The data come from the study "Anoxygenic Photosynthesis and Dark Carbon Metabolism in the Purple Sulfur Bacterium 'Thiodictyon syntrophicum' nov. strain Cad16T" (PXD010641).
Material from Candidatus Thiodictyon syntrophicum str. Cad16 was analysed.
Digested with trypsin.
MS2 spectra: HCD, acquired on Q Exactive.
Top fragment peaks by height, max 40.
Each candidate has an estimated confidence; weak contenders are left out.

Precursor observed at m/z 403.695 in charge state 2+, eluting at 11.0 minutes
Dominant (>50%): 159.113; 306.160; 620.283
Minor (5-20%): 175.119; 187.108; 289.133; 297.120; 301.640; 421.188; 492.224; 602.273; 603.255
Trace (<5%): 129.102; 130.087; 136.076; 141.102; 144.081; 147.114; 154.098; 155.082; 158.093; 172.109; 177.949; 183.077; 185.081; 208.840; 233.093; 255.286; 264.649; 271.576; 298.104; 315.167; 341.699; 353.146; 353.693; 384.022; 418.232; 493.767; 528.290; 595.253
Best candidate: SVQADMR
Assignment confidence: 0.99
Other contenders: none
PTMs: none; Intensity explained: 88%; Bond coverage: 5 of 6; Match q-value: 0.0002; Taxon: Candidatus Thiodictyon
Fragment annotation: y1 (175.12) | y2 (306.16) | y3 (421.19) | y4 (492.22) | y5 (620.28) | b2 (187.11) | b3 (315.17) | y1-NH3 (158.09) | y2-NH3 (289.13) | y5-H2O (602.27) | y5-NH3 (603.26) | y5-H2O++ (301.64) | a2 (159.11)